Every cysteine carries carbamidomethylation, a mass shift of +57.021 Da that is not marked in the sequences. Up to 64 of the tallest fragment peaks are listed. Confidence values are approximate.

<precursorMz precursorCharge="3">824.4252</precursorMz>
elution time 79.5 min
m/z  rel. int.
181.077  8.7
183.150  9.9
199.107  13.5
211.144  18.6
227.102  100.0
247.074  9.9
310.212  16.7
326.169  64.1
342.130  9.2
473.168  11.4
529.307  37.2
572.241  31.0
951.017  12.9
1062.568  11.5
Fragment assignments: y4 529.31 | y9 1062.57 | b2 +MD 247.07 | b4 +PE 473.17 | b5 +V 572.24 | int VPL 310.21 | int PEV 326.17 | int DPE 342.13
ID: MDPEVPLVVSEVNPHAIDERPK
Confidence in the match: about even
Neutral mass: 2470.254 Da

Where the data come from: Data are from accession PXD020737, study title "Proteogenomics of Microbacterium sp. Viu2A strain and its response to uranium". The sample analysed here came from Microbacterium sp. Conditions of this sample: strain: Viu2A. The protein sample was treated with trypsin for digestion. Mass spectrometer used: Q Exactive HF.